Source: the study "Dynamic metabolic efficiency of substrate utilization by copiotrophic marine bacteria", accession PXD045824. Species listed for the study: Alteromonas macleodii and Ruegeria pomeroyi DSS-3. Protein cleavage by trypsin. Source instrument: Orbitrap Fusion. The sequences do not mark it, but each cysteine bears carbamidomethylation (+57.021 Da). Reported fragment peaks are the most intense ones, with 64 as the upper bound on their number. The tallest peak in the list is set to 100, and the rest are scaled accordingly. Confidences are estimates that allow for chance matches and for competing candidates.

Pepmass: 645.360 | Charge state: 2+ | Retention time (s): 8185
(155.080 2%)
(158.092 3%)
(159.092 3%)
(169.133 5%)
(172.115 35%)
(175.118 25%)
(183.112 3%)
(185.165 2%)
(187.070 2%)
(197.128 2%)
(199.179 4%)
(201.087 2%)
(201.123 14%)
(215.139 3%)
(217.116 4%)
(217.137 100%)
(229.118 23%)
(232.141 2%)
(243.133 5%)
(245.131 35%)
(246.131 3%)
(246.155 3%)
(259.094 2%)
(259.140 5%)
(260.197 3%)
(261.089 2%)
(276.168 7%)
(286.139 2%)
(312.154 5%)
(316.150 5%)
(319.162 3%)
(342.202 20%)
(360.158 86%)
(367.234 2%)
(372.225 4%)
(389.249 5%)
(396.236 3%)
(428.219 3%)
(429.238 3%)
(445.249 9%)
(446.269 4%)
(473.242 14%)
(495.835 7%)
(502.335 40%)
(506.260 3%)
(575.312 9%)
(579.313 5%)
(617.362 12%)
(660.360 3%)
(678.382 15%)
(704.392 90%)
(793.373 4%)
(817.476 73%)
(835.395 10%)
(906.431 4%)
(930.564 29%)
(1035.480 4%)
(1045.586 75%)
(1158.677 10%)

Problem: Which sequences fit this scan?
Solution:
1. MLDLLSDILTR [near certain]

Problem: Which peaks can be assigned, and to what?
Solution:
175.118,y1 +R
276.168,y2 +T
389.249,y3 +L
502.335,y4 +I
617.362,y5 +D
704.392,y6 +S
817.476,y7 +L
930.564,y8 +L
1045.586,y9 +D
1158.677,y10 +L
245.131,b2 +ML
360.158,b3 +D
473.242,b4 +L
158.092,y1-NH3
259.140,y2-NH3
372.225,y3-NH3
217.137,a2
445.249,a4
183.112,int LS-H2O
197.128,int LT-H2O
201.123,int LS
215.139,int LT
229.118,int LD
316.150,int LSD
342.202,int LDL

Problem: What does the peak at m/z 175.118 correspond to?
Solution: Peak at m/z 175.118, assigned y1: the last residue (R), charge 1+.

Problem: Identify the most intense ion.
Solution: m/z 217.137 is labelled a2, which refers to the first 2 residues (ML), charge 1+, minus CO.

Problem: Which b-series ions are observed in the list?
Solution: b2, b3 and b4.